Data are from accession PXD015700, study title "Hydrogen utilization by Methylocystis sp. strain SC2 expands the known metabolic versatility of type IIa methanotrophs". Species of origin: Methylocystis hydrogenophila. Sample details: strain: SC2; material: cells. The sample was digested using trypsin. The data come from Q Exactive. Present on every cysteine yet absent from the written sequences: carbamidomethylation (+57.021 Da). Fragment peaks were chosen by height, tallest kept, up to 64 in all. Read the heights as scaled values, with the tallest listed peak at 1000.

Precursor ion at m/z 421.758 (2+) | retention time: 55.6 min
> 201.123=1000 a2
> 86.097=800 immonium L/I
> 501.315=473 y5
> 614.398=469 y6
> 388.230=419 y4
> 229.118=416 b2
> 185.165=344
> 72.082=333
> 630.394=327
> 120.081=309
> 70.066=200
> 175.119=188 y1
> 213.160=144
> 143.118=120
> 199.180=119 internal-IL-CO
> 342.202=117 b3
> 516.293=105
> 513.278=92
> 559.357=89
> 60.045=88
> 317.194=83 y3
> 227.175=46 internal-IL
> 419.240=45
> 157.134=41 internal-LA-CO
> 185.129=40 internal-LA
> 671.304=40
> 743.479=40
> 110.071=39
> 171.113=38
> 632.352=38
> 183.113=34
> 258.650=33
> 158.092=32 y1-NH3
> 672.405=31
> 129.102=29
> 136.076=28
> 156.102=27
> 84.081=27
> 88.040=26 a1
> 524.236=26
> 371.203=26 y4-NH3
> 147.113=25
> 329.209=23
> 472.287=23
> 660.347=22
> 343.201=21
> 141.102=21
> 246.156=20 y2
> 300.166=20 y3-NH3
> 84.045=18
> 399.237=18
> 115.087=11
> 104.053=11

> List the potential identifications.
DILLAAAR
Match confidence: 99%

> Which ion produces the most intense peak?
m/z 201.123 corresponds to a2, i.e. the first 2 residues (DI), charge 1+, minus CO.

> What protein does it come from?
DUF3772 domain-containing protein (F7D13_13405, A0ABX6ELQ3, Methylocystis rosea), residues 761 to 768 (other genes whose proteins hold it: 1).

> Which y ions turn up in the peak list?
y1, y2, y3, y4, y5 and y6.

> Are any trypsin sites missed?
Zero missed sites.